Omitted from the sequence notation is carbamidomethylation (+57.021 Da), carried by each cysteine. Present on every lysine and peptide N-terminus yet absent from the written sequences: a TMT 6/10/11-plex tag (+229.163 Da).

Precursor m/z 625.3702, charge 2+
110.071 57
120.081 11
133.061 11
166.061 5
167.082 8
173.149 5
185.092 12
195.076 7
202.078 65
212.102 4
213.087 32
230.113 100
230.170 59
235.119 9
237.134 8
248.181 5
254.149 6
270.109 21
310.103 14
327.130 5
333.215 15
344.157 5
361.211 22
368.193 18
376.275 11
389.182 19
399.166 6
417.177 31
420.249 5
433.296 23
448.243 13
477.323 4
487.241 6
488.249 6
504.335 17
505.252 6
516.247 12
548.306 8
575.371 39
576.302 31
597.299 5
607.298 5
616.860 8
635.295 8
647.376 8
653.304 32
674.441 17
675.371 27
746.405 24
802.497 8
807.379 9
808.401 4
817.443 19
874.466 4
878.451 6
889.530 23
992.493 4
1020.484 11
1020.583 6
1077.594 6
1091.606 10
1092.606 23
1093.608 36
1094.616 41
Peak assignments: 376.275 = y1 | 433.296 = y2 | 504.335 = y3 | 575.371 = y4 | 674.441 = y5 | 802.497 = y6 | 889.530 = y7 | 361.211 = b1 | 448.243 = b2 | 576.302 = b3 | 675.371 = b4 | 746.405 = b5 | 817.443 = b6 | 874.466 = b7 | 333.215 = a1 | 420.249 = a2 | 548.306 = a3 | 647.376 = a4 | 616.860 = precursor-NH3++ | 230.170 = intact tag
Candidates:
1. MSQVAAGK (99%)
Mods: only the fixed ones; Chemical formula: C48[13C]8H98N12[15N]2O15S; Precursor mass error: -0.6 ppm; Bonds covered: 7 of 7; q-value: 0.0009; Precursor neutral mass: 1248.726 Da; Specificity: one end was not made by the enzyme

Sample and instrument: Taxon: Chryseobacterium sp. P567. The sample: strain: WX1; material: cells; time: 24 h; medium: doxycycline degradation medium. Peptides were generated by digestion with trypsin. Fragmentation was carried out by HCD, with Orbitrap Exploris 480 as the instrument.